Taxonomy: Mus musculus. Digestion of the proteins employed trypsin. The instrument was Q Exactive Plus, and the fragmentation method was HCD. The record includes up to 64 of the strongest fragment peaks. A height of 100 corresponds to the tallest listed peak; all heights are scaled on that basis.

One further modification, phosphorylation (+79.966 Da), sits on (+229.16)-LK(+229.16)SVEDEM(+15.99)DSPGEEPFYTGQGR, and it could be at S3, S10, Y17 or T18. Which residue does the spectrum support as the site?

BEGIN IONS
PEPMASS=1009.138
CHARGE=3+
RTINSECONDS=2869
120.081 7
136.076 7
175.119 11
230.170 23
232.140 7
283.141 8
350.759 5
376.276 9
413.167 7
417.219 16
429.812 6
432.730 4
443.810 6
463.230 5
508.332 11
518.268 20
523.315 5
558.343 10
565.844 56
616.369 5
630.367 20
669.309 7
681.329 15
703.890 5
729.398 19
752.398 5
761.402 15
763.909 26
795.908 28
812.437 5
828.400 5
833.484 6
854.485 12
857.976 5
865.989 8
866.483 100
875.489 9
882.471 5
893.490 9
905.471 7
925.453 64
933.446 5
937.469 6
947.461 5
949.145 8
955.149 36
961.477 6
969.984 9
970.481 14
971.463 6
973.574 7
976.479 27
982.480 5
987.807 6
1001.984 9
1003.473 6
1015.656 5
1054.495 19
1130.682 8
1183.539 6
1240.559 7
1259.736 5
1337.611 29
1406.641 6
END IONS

b6++ at 565.844, b7++ at 630.367 and b9++ at 761.402 can be explained by S10 but not by S3. Putting the modification on S10 matches y8+ at 925.453, y9+ at 1054.495 and y12+ at 1337.611; putting it on Y17 does not. With the modification on S10 there is a fit to y5+ at 518.268, y8+ at 925.453 and y12+ at 1337.611; with it on T18 there is not. Answer: S10 ((+229.16)-LK(+229.16)SVEDEM(+15.99)DS(+79.97)PGEEPFYTGQGR).

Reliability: 0.99
Interpreted peaks: 175.12 (y1+), 232.14 (y2+), 417.22 (y4+), 518.27 (y5+), 681.33 (y6+), 828.40 (y7+), 925.45 (y8+), 463.23 (y8++), 1054.50 (y9+), 1183.54 (y10+), 1240.56 (y11+), 1337.61 (y12+), 669.31 (y12++), 350.76 (b2++), 443.81 (b4++), 1015.66 (b5+), 508.33 (b5++), 1130.68 (b6+), 565.84 (b6++), 1259.74 (b7+), 630.37 (b7++), 703.89 (b8++), 761.40 (b9++), 1406.64 (y13-H3PO4+), 752.40 (b9-H2O++), 795.91 (b10-H3PO4++), 937.47 (b13-H3PO4++), 1001.98 (b14-H3PO4++), 976.48 (prec-H3PO4+++), 987.81 (prec-CH4SO+++), 413.17 (internal PGEE), 120.08 (Imm-F), 136.08 (Imm-Y), 230.17 (cleaved tag)